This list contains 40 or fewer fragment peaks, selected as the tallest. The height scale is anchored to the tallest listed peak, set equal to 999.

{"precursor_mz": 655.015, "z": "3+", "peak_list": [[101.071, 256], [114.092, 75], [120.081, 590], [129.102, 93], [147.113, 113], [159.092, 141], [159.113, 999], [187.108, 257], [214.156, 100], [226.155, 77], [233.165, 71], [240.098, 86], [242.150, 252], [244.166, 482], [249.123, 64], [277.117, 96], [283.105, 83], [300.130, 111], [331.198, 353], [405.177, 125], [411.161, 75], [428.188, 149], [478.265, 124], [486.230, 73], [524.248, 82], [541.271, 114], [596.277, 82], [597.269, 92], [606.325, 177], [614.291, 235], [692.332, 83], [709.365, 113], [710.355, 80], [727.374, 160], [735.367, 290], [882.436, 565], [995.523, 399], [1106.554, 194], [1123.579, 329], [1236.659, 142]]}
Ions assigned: 101.07 (imm Q); 120.08 (imm F); 129.10 (y1-H2O); 147.11 (y1); 159.11 (a2); 187.11 (b2); 214.16 (internal-QI-CO); 226.16 (y2-H2O); 242.15 (internal-QI); 244.17 (y2); 249.12 (internal-FE-CO); 277.12 (internal-FE); 300.13 (internal-NGQ); 331.20 (y3); 405.18 (internal-FEQ); 428.19 (internal-NGQQ); 478.27 (y4); 486.23 (b5); 596.28 (b6-H2O); 597.27 (b6-NH3); 606.33 (y5); 614.29 (b6); 709.37 (b7-H2O); 727.37 (b7); 735.37 (y6); 882.44 (y7); 995.52 (y8); 1106.55 (y9-NH3); 1123.58 (y9); 1236.66 (y10)
Sequences that fit:
  SVNGQQIIQLFEQFSPK (confidence 99%)
Formula: C89H139N23O27; Theoretical neutral mass: 1962.0211 Da; Matched intensity: 89%; Bonds covered: 13 of 16; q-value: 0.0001; Source protein: GTP cyclohydrolase 1 type 2 homolog (yqfO, P54472)

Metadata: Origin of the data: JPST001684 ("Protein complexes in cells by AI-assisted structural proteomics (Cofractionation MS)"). Species sampled: Bacillus subtilis subsp. subtilis str. 168. Conditions of this sample: strain: 168. Proteolysis was carried out with trypsin. Instrument used: Q Exactive.